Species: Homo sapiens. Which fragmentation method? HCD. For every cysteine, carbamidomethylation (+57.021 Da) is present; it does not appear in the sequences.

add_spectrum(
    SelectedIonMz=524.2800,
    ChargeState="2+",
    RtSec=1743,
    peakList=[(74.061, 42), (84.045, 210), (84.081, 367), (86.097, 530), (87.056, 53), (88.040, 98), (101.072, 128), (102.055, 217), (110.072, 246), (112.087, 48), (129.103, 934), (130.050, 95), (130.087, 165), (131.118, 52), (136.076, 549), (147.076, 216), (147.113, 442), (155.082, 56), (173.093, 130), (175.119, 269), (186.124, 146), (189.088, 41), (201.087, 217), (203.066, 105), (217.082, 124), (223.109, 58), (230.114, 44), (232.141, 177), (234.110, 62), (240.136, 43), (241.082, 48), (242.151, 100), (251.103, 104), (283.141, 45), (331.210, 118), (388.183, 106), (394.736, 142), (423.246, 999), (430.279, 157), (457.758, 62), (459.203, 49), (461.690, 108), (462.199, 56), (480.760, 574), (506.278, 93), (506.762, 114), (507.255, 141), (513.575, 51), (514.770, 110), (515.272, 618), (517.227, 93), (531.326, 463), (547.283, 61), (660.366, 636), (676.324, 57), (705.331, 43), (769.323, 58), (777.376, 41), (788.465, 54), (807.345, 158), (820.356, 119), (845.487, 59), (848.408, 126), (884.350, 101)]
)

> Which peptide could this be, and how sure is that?
SN[+0.9840]GKETVVGR (prob. 90%)

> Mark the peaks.
423.246 -> y8++, 660.366 -> y6, 515.272 -> p-H2O++, 480.760 -> y9++, 531.326 -> y5, 84.081 -> imm K-NH3, 175.119 -> y1, 102.055 -> imm E, 84.045 -> imm E-H2O, 232.141 -> y2, 430.279 -> y4, 394.736 -> y7++, 331.210 -> y3, 388.183 -> b4, 203.066 -> b2, 517.227 -> b5, 845.487 -> y8, 788.465 -> y7, 112.087 -> imm R-NH3, 74.061 -> imm T

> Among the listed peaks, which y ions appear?
y1, y2, y3, y4, y5, y6, y7, y8 and y9.

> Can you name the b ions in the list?
b2, b4 and b5.

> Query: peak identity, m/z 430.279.
Ion y4 is the peak at m/z 430.279: the last 4 residues (VVGR), charge 1+.